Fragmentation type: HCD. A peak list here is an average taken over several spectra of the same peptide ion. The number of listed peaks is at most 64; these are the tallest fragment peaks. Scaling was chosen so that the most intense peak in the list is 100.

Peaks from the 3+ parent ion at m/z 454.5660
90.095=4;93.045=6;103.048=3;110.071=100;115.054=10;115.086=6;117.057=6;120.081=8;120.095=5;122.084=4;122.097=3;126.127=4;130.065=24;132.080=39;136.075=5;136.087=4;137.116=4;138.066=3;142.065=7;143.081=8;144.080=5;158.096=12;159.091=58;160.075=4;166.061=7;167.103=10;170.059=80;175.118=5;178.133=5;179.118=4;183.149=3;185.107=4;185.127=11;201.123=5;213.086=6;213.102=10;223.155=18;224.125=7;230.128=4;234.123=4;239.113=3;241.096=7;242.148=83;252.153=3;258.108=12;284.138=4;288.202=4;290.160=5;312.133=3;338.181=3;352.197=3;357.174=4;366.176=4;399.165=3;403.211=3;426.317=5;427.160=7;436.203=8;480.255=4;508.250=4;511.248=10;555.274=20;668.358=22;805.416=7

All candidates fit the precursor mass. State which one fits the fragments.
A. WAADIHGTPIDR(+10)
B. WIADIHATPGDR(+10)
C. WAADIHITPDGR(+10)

Candidate C: WAADIHITPDGR(+10). Matched ions (b and y): 4 for A, 3 for B and 7 for C.

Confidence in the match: 0.99
Peak annotations:
  110.071 imm(H)
  242.148 y2
  159.091 imm(W)
  668.358 y6
  555.274 y5
  258.108 int(AAD)
  185.127 y1
  143.081 int(AA)
  805.416 y7
  213.086 int(PD)
  115.086 int(AA-CO)
  366.176 int(DIH)
  230.128 a2
  357.174 y3
  403.211 y7++
  352.197 int(HIT)